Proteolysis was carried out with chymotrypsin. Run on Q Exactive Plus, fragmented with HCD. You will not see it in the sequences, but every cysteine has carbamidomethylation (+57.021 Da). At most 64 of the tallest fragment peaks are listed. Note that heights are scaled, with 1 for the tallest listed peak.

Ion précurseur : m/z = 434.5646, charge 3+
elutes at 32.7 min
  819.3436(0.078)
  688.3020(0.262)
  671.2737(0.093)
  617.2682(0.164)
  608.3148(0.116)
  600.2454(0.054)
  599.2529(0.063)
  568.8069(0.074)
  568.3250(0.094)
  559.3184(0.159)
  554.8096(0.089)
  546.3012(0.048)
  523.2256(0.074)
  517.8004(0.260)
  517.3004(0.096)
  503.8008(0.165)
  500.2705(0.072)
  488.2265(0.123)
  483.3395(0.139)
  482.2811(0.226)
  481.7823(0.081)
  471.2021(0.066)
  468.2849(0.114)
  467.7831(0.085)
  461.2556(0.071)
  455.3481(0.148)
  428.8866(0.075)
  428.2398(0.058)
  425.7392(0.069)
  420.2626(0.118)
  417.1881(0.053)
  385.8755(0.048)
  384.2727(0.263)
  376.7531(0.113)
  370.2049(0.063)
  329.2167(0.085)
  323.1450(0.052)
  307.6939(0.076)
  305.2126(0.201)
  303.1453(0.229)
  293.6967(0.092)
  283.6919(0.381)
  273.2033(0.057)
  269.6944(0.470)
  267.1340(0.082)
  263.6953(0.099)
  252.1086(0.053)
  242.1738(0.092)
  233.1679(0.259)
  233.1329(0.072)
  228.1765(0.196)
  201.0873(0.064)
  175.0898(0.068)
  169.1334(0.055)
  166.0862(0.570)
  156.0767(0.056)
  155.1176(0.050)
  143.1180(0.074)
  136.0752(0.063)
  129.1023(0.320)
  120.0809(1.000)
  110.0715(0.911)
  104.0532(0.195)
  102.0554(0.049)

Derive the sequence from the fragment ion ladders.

For the precursor at m/z 434.5646 in charge state 3+, the neutral mass is 1300.672 Da.

With water plus a proton (19.018) as the starting point, the y ladder from the C-terminus reads:
y1 166.0862: +147.0684 = F
y2 303.1453: +137.0591 = H
y3 417.1881: +114.0428 = N
y4 488.2265: +71.0384 = A
y5 617.2682: +129.0417 = E
y6 688.3020: +71.0338 = A
y7 819.3436: +131.0416 = M
Going from the last y ion to the whole peptide (MH+): 482.34 = a gap that this step does not resolve

In the b series, reading runs from the N-terminus and begins at a proton (1.007):
b 384.2727: +383.2654 = a gap that this step does not resolve
b 483.3395: +99.0668 = V

Together the steps give [383.2654]VMAEANHF, with each open stretch written as its mass.

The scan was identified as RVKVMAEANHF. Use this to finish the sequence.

383.2654 = RVK (calculated 383.264)
Calculated mass 1300.671 Da; observed 1300.672 Da.

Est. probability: 0.99
Peaks accounted for:
102.0554 → E immonium
104.0532 → M immonium
110.0715 → H immonium
120.0809 → b2-NH3^2
166.0862 → y1
201.0873 → int AE
233.1679 → b4-H2O^2
242.1738 → b4^2
252.1086 → int NH
303.1453 → y2
307.6939 → b5^2
323.1450 → int ANH
384.2727 → b3
417.1881 → y3
428.8866 → precursor-NH3^3
455.3481 → a4
471.2021 → y4-NH3
483.3395 → b4
488.2265 → y4
500.2705 → b9^2
568.8069 → b10^2
599.2529 → y5-H2O
600.2454 → y5-NH3
617.2682 → y5
671.2737 → y6-NH3
688.3020 → y6
819.3436 → y7